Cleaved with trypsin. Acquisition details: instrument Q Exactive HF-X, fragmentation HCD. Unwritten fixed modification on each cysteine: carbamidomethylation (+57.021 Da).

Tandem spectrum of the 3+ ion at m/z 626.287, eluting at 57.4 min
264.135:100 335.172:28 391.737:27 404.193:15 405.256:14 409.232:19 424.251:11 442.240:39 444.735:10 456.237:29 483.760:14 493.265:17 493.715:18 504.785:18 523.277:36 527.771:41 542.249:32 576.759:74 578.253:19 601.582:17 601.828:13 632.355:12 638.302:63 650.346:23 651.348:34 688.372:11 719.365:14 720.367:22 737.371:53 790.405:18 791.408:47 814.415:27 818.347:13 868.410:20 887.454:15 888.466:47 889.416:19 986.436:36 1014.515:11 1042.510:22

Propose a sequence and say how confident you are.
IER[Label:13C(6)]PGEGS[Phospho]PMVDNPMR[Label:13C(6)]
Confidence: 99%
Lower-ranked matches: n/a

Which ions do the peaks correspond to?
405.256 is b3; 409.232 is y3; 456.237 is b9-H3PO4²⁺; 523.277 is y4; 638.302 is y5; 688.372 is b6; 719.365 is y6-H2O; 737.371 is y6; 814.415 is b8-H3PO4; 868.410 is y7; 1042.510 is b10-H3PO4

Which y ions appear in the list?
y3, y4, y5, y6 and y7.

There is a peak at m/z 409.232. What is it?
The annotation at m/z 409.232 is y3, which stands for the last 3 residues (PMR), charge 1+.

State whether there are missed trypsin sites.
Zero.